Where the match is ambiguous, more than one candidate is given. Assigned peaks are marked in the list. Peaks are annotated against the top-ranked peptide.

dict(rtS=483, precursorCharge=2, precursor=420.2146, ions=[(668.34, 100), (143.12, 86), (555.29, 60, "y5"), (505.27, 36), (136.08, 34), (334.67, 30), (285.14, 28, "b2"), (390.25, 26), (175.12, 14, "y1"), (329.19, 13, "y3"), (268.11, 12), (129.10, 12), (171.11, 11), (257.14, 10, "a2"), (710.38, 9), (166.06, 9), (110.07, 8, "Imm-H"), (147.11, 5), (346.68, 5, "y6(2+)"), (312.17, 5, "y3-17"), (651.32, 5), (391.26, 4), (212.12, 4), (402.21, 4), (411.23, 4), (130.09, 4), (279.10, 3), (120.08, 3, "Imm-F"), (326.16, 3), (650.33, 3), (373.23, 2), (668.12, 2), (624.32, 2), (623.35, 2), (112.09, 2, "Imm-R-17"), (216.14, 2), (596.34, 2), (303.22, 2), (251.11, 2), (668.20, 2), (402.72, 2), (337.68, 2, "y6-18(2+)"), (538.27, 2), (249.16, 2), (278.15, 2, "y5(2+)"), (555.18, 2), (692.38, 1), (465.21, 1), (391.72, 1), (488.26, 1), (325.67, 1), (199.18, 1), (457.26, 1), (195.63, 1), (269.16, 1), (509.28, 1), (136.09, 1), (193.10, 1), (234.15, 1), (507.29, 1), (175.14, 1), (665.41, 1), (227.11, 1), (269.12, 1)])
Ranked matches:
- FHPEPGR [high]
Elemental formula: C38H54N12O10; Monoisotopic mass: 838.4086 Da; Intensity explained: 25%; Bonds covered: 4 of 6; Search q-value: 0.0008; From protein: Snf2 family protein (DVU_2085, Q72AB2); Protein positions: 130-136; Residues whose order the peaks leave open: P3-E4, P5-G6

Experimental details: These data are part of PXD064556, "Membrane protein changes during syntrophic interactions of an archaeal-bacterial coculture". Organisms in this study: Nitratidesulfovibrio vulgaris str. Hildenborough and Methanococcus maripaludis S2. The sample: material: whole cells; medium: CCMA medium, anaerobic, 37 °C; time: stationary phase. Proteins were subjected to digestion with trypsin. The spectra come from Orbitrap Exploris 480, and fragmentation was by HCD.